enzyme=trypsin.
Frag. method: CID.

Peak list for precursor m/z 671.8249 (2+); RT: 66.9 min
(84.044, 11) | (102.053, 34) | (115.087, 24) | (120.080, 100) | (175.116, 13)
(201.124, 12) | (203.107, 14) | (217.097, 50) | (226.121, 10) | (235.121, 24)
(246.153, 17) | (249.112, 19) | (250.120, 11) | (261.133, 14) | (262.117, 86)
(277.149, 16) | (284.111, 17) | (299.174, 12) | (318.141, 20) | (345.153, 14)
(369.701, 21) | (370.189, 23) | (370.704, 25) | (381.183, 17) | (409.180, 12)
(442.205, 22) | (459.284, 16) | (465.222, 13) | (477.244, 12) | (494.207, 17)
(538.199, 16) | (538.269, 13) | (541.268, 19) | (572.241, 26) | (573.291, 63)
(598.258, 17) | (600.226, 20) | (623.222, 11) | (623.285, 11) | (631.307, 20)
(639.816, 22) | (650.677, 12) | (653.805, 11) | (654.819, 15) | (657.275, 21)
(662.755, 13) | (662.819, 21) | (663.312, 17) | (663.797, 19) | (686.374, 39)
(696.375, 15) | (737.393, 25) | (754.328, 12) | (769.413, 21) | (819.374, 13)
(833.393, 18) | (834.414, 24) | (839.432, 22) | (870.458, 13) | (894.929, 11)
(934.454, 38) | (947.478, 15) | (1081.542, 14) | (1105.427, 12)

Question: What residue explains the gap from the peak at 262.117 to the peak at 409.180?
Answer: Gap of 147.063 observed, consistent with residue mass 147.068 for phenylalanine (F).

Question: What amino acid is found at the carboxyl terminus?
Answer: Arginine (R)

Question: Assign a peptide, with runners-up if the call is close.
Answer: FNFTM(+15.99)LPETAR
P(correct): 99%

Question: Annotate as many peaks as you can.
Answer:
immonium E-H2O: 84.044
immonium E: 102.053
immonium F: 120.080
y1: 175.116
y2: 246.153
b2: 262.117
a3: 381.183
b3: 409.180
y9 2+: 541.268
y5: 573.291
precursor-CH4SO 2+: 639.816
b5: 657.275
precursor-H2O 2+: 662.819
precursor-NH3 2+: 663.312
y6: 686.374
y7-CH4SO: 769.413
y7: 833.393
y8-CH4SO: 870.458
y8: 934.454
y9: 1081.542

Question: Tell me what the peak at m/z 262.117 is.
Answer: Identity of m/z 262.117: b2 - the first 2 residues (FN), charge 1+.

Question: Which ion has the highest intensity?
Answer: The ion observed at m/z 120.080 is immonium F. It represents the immonium ion of phenylalanine.

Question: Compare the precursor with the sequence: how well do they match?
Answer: m/z calculated: 671.8266. Resulting error: -2.6 ppm.